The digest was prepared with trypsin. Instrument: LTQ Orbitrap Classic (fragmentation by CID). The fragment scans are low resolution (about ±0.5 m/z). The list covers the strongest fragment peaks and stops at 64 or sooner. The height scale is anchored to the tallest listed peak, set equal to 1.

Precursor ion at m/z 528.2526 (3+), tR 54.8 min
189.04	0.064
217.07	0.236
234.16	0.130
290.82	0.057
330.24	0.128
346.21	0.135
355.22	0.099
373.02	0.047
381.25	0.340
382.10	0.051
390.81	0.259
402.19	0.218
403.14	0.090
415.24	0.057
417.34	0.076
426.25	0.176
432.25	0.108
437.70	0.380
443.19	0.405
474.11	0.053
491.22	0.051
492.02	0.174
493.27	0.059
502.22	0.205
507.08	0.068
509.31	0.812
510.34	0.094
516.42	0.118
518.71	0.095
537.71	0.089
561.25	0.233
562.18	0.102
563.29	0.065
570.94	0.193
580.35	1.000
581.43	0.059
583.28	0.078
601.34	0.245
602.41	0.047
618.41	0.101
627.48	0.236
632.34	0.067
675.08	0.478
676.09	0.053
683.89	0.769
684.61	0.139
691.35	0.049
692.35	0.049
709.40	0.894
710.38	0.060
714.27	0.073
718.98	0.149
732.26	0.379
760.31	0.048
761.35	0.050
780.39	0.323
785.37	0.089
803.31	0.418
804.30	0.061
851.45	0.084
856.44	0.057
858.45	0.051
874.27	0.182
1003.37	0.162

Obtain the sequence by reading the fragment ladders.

Precursor neutral mass is 1581.736 Da (m/z 528.2526, charge state 3+).

y ladder, read from the C-terminal end, beginning with water plus a proton (19.018):
y2 234.16: +215.14 = a gap, perhaps K/Q + S, or N + T
y3 381.25: +147.09 = possibly F, or M(+15.99)
y4 509.31: +128.06 = K/Q
y5 580.35: +71.04 = A
y6 709.40: +129.05 = E
y7 780.39: +70.99 = A
y8 851.45: +71.06 = A
MH+ minus the last y ion: 731.29 = a gap of unknown composition

b series (read from the N-terminus; start 1.007, a proton):
b2 217.07: +216.06 = a gap, perhaps C + L/I, or D + T, or E + S
b3 330.24: +113.17 = L/I
b4 443.19: +112.95 = L/I
b6 601.34: +158.15 = a gap, perhaps A + S, or G + T
b7 732.26: +130.92 = M
b8 803.31: +71.05 = A
b9 874.27: +70.96 = A
b10 1003.37: +129.10 = E

Partial sequence: [216.06 Da]LL[158.15 Da]MAAEA(K/Q)[147.09 Da][215.14 Da]. Each L may be isoleucine.

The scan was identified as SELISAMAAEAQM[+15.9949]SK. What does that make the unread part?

SE accounts for the 216.06 gap (calc. 216.075).
SA accounts for the 158.15 gap (calc. 158.069).
M[+15.9949] accounts for the 147.09 gap (calc. 147.035).
SK accounts for the 215.14 gap (calc. 215.127).
Calculated mass 1581.738 Da; observed 1581.736 Da.

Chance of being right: 0.99
Peak assignments: 189.04 is a2; 217.07 is b2; 234.16 is y2; 290.82 is y5++; 330.24 is b3; 355.22 is y6++; 381.25 is y3; 382.10 is y3 iso1; 390.81 is y7++; 402.19 is b8++; 415.24 is a4; 417.34 is y8-H2O++; 426.25 is y8++; 437.70 is b9++; 443.19 is b4; 491.22 is y4-H2O; 492.02 is y9++; 502.22 is b10++ or a5; 509.31 is y4; 510.34 is y4 iso1; 537.71 is b11++; 570.94 is y11++; 580.35 is y5; 581.43 is y5 iso1; 583.28 is b6-H2O; 601.34 is b6; 602.41 is b6 iso1; 618.41 is y12-H2O++; 627.48 is y12++; 675.08 is b13++ or y13-H2O++; 683.89 is y13++; 691.35 is y6-H2O; 709.40 is y6; 710.38 is y6 iso1; 714.27 is b7-H2O; 718.98 is b14++; 732.26 is b7; 780.39 is y7; 785.37 is b8-H2O; 803.31 is b8; 804.30 is b8 iso1; 851.45 is y8; 856.44 is b9-H2O; 874.27 is b9; 1003.37 is b10